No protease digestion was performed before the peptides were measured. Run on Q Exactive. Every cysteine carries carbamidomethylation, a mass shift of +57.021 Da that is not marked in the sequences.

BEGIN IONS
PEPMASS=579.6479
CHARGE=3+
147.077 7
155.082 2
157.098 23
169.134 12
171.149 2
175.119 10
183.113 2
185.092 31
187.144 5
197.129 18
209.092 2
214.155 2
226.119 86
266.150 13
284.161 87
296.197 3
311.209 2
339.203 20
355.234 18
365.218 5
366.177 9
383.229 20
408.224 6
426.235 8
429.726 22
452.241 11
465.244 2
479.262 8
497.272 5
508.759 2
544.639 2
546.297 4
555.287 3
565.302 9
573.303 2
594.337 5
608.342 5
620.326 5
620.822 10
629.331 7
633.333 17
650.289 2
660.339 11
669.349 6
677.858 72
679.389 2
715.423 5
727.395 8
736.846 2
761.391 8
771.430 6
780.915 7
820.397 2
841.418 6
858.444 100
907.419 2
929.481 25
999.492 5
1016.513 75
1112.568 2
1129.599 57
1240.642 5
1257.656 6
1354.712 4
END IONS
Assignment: SPVVPQISAPQSNKER [99%]
Precursor error: +0.1 ppm | Cleavages seen: 12 of 15 | Source protein: Nuclear pore complex protein Nup93 (Nup93, Q8BJ71) | Location: 647-662 | Order taken from the database: S1-P2, N13-E15
Marked peaks:
- 157.10: a2+
- 169.13: internal PV-CO
- 175.12: y1+
- 185.09: b2+
- 197.13: internal PV
- 226.12: internal PQ
- 266.15: b3-H2O+
- 284.16: b3+
- 296.20: internal PVV
- 339.20: internal PQI
- 355.23: a4+
- 365.22: b4-H2O+
- 383.23: b4+
- 426.24: internal PQIS
- 429.73: y7++
- 465.24: y8++
- 497.27: internal PQISA
- 508.76: y9++
- 546.30: y4+
- 555.29: internal PQSNK
- 565.30: y10++
- 608.34: b6+
- 620.33: y11-H2O++
- 620.82: y11-NH3++
- 629.33: y11++
- 633.33: y5+
- 669.35: y12-NH3++
- 677.86: y12++
- 727.40: y13++
- 761.39: y6+
- 841.42: y7-NH3+
- 858.44: y7+
- 929.48: y8+
- 999.49: y9-NH3+
- 1016.51: y9+
- 1112.57: y10-NH3+
- 1129.60: y10+
- 1257.66: y11+
- 1354.71: y12+